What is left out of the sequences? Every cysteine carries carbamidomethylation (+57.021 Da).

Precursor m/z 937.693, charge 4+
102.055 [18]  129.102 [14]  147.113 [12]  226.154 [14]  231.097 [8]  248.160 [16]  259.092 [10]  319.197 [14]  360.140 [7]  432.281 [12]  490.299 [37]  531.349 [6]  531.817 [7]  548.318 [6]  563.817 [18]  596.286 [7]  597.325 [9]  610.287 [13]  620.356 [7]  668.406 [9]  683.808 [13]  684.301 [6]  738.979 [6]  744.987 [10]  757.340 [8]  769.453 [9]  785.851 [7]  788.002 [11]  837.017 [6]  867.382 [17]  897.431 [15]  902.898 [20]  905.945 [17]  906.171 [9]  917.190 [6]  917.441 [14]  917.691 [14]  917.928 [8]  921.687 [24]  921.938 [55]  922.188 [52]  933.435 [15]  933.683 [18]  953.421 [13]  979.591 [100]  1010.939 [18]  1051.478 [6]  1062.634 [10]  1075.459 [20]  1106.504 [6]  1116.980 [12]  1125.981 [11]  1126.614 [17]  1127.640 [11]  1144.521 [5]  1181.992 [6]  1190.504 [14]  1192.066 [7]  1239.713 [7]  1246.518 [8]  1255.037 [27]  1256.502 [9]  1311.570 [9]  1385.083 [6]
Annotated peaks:
y1	147.11
y2	248.16
y3	319.20
y4	432.28
y5	531.35
y6	668.41
y7	769.45
y9	979.59
y9^2+	490.30
y10^2+	563.82
y11	1239.71
y11^2+	620.36
b2	226.15
b5	597.33
b9	897.43
b12^2+	610.29
b13^2+	683.81
b14^2+	757.34
b15^2+	785.85
b16^2+	867.38
b17^2+	902.90
b18^2+	953.42
b19^2+	1010.94
b20^2+	1075.46
b21^2+	1125.98
b22^2+	1190.50
b23^2+	1255.04
b23^3+	837.02
b24^2+	1311.57
b25^2+	1385.08
y1-18	129.10
y10-64	1062.63
y10-64^2+	531.82
b21-18^2+	1116.98
b22-17^2+	1181.99
b23-17^2+	1246.52
precursor-64^4+	921.69
precursor-17^4+	933.44
int ET	231.10
int EE	259.09
int ETE	360.14
int PLTHV	548.32
imm E	102.06
precursor-64^4+ M+1	921.94
precursor-64^4+ M+2	922.19
precursor-17^4+ M+1	933.68
Best candidate: KPEEIGAGDQGHM[Oxidation]FGYATDETEELM[Oxidation]PLTHVLATK - secure
PTMs: oxidation on M13 and oxidation on M25; Elemental formula: C162H251N41O57S2; Explained intensity: 82%; Protein match: S-adenosylmethionine synthase (AXG93_2167s1240, A0A176W434); Protein's organism: Marchantia polymorpha; Observed mass: 3746.743 Da; Stretches of unproven order: K1-P2, E3-I5, G6-D9, Q10-H12, P26-L27

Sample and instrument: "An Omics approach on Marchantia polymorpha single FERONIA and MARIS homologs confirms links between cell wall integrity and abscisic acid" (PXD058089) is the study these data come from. Organism: Marchantia polymorpha. Conditions of this sample: run type: fraction series; material: thallus with rhizoids; pooled conditions: Tak-1, Tak-2, Mpfer-1, Mpmri-1; extract: strong cation exchange fractionation; fraction: SCX fraction 8. Cleavage enzyme: trypsin. Instrument = Q Exactive Plus; fragmentation = HCD.